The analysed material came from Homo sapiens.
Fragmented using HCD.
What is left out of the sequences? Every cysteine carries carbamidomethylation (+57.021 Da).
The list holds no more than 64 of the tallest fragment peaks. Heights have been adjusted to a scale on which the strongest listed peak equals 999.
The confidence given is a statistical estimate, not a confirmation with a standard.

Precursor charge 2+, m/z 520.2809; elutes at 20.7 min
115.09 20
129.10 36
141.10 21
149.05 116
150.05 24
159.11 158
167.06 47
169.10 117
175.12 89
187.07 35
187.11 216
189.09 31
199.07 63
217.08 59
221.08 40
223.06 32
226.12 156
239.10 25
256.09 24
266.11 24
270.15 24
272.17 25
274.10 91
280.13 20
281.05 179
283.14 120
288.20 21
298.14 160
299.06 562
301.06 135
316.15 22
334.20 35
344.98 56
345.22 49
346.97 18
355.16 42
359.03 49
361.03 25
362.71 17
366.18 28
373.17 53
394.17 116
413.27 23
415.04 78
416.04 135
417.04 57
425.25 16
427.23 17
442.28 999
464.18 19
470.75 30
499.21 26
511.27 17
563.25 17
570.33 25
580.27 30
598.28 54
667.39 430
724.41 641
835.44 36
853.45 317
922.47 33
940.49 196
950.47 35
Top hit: VSEGPQPGLR
How sure: confident
Close rivals: none in contention
Intensity explained: 69% | From protein: Mitotic interactor and substrate of PLK1 (MISP, Q8IVT2) | Position in protein: 381-390 | Organism: Homo sapiens | Order taken from the database: none
Marked peaks:
115.09 20 ?
129.10 36 ?
141.10 21 ?
149.05 116 ?
150.05 24 ?
159.11 158 a2
167.06 47 ?
169.10 117 b2-18
175.12 89 y1
187.07 35 internal EG
187.11 216 b2
189.09 31 internal SE-28
199.07 63 internal SE-18
217.08 59 internal SE
221.08 40 ?
223.06 32 ?
226.12 156 internal PQ
239.10 25 ?
256.09 24 internal SEG-18
266.11 24 ?
270.15 24 ?
272.17 25 ?
274.10 91 internal SEG
280.13 20 ?
281.05 179 ?
283.14 120 internal GPQ
288.20 21 y2
298.14 160 b3-18
299.06 562 ?
301.06 135 ?
316.15 22 b3
334.20 35 y6^2+
344.98 56 ?
345.22 49 y3
346.97 18 ?
355.16 42 b4-18
359.03 49 ?
361.03 25 ?
362.71 17 y7^2+
366.18 28 ?
373.17 53 b4
394.17 116 ?
413.27 23 ?
415.04 78 ?
416.04 135 ?
417.04 57 ?
425.25 16 y4-17
427.23 17 y8^2+
442.28 999 y4
464.18 19 ?
470.75 30 y9^2+
499.21 26 ?
511.27 17 prec-18^2+
563.25 17 ?
570.33 25 y5
580.27 30 b6-18
598.28 54 b6
667.39 430 y6
724.41 641 y7
835.44 36 y8-18
853.45 317 y8
922.47 33 y9-18
940.49 196 y9
950.47 35 ?